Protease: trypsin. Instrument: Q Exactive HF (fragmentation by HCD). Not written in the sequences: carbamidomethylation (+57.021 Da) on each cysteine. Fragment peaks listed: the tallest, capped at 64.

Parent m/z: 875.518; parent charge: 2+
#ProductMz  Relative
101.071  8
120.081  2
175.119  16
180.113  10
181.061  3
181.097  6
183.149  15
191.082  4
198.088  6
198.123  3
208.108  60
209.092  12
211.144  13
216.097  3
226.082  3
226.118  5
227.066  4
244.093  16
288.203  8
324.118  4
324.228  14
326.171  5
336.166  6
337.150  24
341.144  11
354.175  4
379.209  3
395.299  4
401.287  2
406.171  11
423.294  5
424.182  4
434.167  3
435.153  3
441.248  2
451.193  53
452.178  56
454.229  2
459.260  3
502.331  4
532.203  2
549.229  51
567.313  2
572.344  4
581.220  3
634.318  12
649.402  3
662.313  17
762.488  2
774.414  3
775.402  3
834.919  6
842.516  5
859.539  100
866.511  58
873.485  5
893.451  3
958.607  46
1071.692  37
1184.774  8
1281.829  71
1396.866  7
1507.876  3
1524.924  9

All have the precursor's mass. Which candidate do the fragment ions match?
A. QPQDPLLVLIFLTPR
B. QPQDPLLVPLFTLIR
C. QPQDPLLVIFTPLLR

B
Tally of matched b and y ions: 10 for A, 15 for B and 12 for C.

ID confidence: firm
Peaks accounted for:
101.071 a1+
120.081 Imm-F
175.119 y1+
183.149 internal-PL-CO
198.123 a2+
208.108 b2-H2O+
209.092 b2-NH3+
211.144 internal-PL
216.097 internal-QD-CO
226.118 b2+
244.093 internal-QD
288.203 y2+
324.228 internal-PLL
326.171 internal-DPL
336.166 b3-H2O+
337.150 b3-NH3+
341.144 internal-PQD
354.175 b3+
401.287 y3+
423.294 internal-PLLV
451.193 b4-H2O+
452.178 b4-NH3+
454.229 internal-QDPL
459.260 internal-PLFT
502.331 y4+
549.229 b5-NH3+
572.344 internal-PLFTL
649.402 y5+
662.313 b6-NH3+
762.488 y6+
774.414 b7-H2O+
775.402 b7-NH3+
842.516 y7-NH3+
859.539 y7+
866.511 prec-H2O++
873.485 b8-H2O+
958.607 y8+
1071.692 y9+
1184.774 y10+
1281.829 y11+
1396.866 y12+
1507.876 y13-NH3+
1524.924 y13+